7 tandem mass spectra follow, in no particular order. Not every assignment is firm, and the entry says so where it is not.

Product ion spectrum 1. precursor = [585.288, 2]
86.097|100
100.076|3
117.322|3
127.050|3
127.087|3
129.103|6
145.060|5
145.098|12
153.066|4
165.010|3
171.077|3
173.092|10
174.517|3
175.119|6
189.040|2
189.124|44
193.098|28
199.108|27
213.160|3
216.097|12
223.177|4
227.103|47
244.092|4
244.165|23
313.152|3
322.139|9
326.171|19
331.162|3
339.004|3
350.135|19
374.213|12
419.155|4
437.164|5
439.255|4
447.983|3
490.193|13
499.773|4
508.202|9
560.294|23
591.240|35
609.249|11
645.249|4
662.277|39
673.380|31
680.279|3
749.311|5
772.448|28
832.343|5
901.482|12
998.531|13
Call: (+57.02)-YESATASTIVA - 75%
Peak identities:
86.097 immonium L/I
189.124 y(2)
662.277 b(6)-H2O
591.240 b(5)-H2O
193.098 a(1)
350.135 b(2)
490.193 b(4)-H2O
145.098 int(AT-CO)
609.249 b(5)
173.092 int(AT)
508.202 b(4)
322.139 a(2)
437.164 b(3)
749.311 b(7)-H2O
419.155 b(3)-H2O
680.279 b(6)
213.160 int(IV)
331.162 int(SATA)

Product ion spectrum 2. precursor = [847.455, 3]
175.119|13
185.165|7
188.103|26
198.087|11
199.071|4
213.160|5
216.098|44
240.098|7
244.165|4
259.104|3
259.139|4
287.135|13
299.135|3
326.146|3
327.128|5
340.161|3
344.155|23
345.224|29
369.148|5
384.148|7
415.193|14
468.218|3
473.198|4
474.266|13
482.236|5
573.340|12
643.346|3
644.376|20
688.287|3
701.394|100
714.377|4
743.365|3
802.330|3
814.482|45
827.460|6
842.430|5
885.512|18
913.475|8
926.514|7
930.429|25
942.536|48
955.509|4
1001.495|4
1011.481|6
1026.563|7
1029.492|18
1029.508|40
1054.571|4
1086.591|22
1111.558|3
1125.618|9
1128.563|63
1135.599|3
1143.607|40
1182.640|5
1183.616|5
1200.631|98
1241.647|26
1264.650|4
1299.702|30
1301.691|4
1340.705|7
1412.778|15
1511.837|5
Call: (+57.02)-SAAGAGTDNKVVIVGGGSGALGAVEGLR - 75%
Peak identities:
701.394 y(7)
1200.631 y(14)
1128.563 b(12)
942.536 y(10)
814.482 y(8)
216.098 b(2)
1143.607 y(13)
1299.702 y(15)
345.224 y(3)
188.103 a(2)
1241.647 b(13)
930.429 b(10)
344.155 b(4)
1086.591 y(12)
644.376 y(6)
885.512 y(9)
1029.492 b(11)
1412.778 y(16)
415.193 b(5)
474.266 y(4)
175.119 y(1)
287.135 b(3)
573.340 y(5)
198.087 b(2)-H2O
185.165 int(VI-CO)
1340.705 b(14)
1026.563 y(22)-NH3 2+
1011.481 b(11)-H2O
1511.837 y(17)
1183.616 b(27) 2+
213.160 int(VI)
1054.571 y(23)-H2O 2+
1001.495 a(11)
259.139 a(3)
326.146 b(4)-H2O
802.330 b(9)
688.287 b(8)
259.104 int(GGGS)

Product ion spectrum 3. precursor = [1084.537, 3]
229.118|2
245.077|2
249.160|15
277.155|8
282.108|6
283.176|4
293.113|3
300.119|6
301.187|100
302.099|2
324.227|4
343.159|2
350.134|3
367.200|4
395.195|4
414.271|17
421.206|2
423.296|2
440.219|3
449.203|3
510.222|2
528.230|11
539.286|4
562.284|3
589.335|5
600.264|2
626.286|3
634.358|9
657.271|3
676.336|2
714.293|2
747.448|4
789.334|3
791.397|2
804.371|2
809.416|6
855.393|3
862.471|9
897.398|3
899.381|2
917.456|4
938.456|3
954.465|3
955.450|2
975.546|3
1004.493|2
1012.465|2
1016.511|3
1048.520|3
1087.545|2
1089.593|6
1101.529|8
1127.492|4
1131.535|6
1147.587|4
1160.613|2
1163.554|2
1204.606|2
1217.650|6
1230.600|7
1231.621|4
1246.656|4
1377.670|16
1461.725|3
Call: YIYEGYKVDVFPDSLDEGANIDIGYIPGK with an M+1 precursor - 99%
Calculated monoisotopic mass: 3249.5758 Da
Bond coverage: 18 of 28
Peak identities:
301.187 y(3)
414.271 y(4)
1377.670 b(11)
249.160 a(2)
528.230 int(PDSLD)
634.358 y(6)
862.471 y(8)
277.155 b(2)
1230.600 b(10)
1217.650 y(12)
1089.593 y(10)
1131.535 b(9)
300.119 int(PDS)
282.108 int(PDS-H2O)
747.448 y(7)
283.176 y(3)-H2O
1231.621 y(23) 2+
440.219 b(3)
293.113 int(YE)
350.134 int(YEG)
1461.725 y(14)
626.286 b(5)
1016.511 b(8)
449.203 int(DIGY)
975.546 y(9)
657.271 int(PDSLDE)
789.334 b(6)
245.077 int(DE)
1160.613 y(11)
302.099 int(DEG)
343.159 int(NID)
229.118 int(LD)

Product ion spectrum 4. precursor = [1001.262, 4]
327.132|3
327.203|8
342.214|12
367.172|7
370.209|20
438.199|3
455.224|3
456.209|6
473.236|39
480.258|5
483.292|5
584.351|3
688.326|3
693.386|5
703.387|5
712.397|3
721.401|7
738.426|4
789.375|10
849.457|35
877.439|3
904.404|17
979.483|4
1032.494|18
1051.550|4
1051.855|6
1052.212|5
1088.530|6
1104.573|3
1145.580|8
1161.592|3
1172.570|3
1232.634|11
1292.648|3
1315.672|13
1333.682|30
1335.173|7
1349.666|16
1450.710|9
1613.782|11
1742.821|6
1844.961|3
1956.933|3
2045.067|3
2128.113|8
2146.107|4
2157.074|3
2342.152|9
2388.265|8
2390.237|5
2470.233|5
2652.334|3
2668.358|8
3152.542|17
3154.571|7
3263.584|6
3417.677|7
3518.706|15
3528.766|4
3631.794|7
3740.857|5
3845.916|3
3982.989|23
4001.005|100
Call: GVNVITHQPGTGATPTKGQTVTIEYTGFLKDTSQPDNK with an M+1 precursor - 99%
Calculated monoisotopic mass: 4000.0178 Da
Bond coverage: 26 of 37
Peak identities:
4001.005 p
473.236 y(4)
849.457 b(8)
1333.682 b(14)
370.209 b(4)
1032.494 y(9)
904.404 y(8)
3152.542 y(30)
1349.666 y(12)
3518.706 y(33)
1315.672 b(14)-H2O
342.214 a(4)
1232.634 b(13)
1613.782 y(14)
789.375 y(7)
1450.710 y(13)
2342.152 y(21)
1145.580 y(10)
2388.265 b(24)
327.203 int(NVI)
2668.358 y(24)
2128.113 b(22)-H2O
3631.794 y(34)
3417.677 y(32)
367.172 int(THQ)
721.401 b(7)
1742.821 y(15)
456.209 y(4)-NH3
3263.584 y(31)-NH3
483.292 b(5)
2470.233 y(22)
703.387 b(7)-H2O
3740.857 b(36)
480.258 int(ITHQ)
2146.107 b(22)
3528.766 b(34)
2045.067 b(21)
1844.961 b(19)
1292.648 y(11)
1956.933 y(17)
584.351 b(6)
1161.592 b(12)
2652.334 b(26)
1104.573 b(11)
2157.074 y(19)
688.326 y(6)
327.132 int(PDN)
455.224 y(4)-H2O

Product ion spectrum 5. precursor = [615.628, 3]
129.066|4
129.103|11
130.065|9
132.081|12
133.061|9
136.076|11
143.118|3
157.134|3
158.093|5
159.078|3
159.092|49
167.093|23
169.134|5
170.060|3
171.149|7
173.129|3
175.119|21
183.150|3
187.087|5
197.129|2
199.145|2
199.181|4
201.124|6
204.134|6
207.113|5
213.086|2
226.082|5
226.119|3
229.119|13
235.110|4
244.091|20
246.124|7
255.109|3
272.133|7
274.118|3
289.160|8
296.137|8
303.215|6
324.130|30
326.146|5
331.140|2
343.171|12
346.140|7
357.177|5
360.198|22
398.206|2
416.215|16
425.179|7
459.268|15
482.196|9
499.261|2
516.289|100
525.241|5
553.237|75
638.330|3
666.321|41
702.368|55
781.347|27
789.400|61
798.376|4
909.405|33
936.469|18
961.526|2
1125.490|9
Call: (+57.02)-HETGAIDQFSWGVANR - 50%; alternatively H(+57.02)ETGAIDQFSWGVANR - 20%
Positional isomers that this scan does not fully resolve.
Peak identities for the leading candidate:
516.289 y(5)
553.237 b(5)
789.400 y(7)
702.368 y(6)
159.092 immonium W
666.321 b(6)
909.405 b(8)
324.130 b(2)
781.347 b(7)
167.093 a(1)
360.198 y(3)
175.119 y(1)
244.091 int(DQ)
936.469 y(8)
459.268 y(4)
229.119 int(ID)
343.171 y(3)-NH3
482.196 b(4)
1125.490 b(10)-H2O
296.137 a(2)
289.160 y(2)
272.133 y(2)-NH3
246.124 int(SW-CO)
425.179 b(3)
201.124 int(ID-CO)
158.093 y(1)-NH3
525.241 a(5)
357.177 int(IDQ)
207.113 int(FS-CO)
129.066 int(GA)
235.110 int(FS)
159.078 int(TG)
274.118 int(SW)
638.330 a(6)
331.140 int(SWG)
499.261 y(5)-NH3

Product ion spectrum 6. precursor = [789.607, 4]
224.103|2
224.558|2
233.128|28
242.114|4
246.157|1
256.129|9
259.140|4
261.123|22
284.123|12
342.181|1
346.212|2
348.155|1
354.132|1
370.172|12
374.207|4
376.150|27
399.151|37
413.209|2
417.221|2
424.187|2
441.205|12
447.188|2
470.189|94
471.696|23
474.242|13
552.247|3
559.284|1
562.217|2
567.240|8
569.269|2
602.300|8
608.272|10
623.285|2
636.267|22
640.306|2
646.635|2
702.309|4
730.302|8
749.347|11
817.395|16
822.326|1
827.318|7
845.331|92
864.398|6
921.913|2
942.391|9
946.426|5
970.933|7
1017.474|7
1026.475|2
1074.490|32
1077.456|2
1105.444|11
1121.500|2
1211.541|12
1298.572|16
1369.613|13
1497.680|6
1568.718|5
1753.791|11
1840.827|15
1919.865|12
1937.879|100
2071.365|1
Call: (+57.02)-PEDAPYDPYIPSGQAGAASHGAESQQGGNAR - 75%
Peak identities:
1937.879 y(21)
470.189 b(4)
845.331 b(7)
399.151 b(3)
1074.490 y(11)
233.128 int(PY-CO)
376.150 int(PYD)
261.123 int(PY)
636.267 int(PYDPY)
1298.572 y(13)
817.395 y(8)
1840.827 y(20)
474.242 y(5)
1369.613 y(14)
1211.541 y(12)
370.172 int(PSGQ)
284.123 b(2)
1919.865 y(21)-H2O
1753.791 y(19)
749.347 y(16) 2+
1105.444 b(9)
256.129 a(2)
942.391 b(8)
567.240 b(5)
602.300 y(6)
730.302 b(6)
1017.474 y(10)
827.318 b(7)-H2O
1497.680 y(16)
946.426 y(9)
1568.718 y(17)
374.207 int(PYI)
242.114 int(PSG)
702.309 a(6)
224.103 int(PSG-H2O)
1077.456 a(9)
646.635 y(21) 3+
417.221 y(4)
447.188 int(DAPY)
246.157 y(2)

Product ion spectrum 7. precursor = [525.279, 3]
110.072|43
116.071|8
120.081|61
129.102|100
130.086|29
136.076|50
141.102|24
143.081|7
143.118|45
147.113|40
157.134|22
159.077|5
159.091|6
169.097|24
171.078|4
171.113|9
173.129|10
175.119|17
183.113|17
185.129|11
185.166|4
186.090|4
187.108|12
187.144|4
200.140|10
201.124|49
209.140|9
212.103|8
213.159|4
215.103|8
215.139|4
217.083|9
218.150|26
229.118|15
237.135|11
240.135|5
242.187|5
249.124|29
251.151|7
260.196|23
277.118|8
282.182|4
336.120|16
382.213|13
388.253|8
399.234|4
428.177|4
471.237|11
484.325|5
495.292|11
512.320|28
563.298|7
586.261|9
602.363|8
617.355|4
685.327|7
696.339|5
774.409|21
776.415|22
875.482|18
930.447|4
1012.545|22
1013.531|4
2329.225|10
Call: IN(+0.98)GYIHVSVSDAVAK - 98%
Calculated monoisotopic mass: 1572.8148 Da
Bond coverage: 7 of 14
Peak identities:
129.102 y(1)-H2O
136.076 immonium Y
201.124 a(2)
110.072 immonium H
147.113 y(1)
130.086 y(1)-NH3
218.150 y(2)
1012.545 y(10)
776.415 y(8)
875.482 y(9)
336.120 int(N(+0.98)GY)
229.118 b(2)
471.237 int(GYIH)
200.140 y(2)-H2O
388.253 y(4)

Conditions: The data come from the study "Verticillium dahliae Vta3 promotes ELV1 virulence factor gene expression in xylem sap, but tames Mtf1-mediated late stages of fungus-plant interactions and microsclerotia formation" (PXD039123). Sample origin: Verticillium dahliae JR2. Peptides were produced with trypsin as the protease. Instrument = Q Exactive HF. These are deconvoluted peaks, so an ion of higher charge, the precursor included, can appear at its 1+ m/z.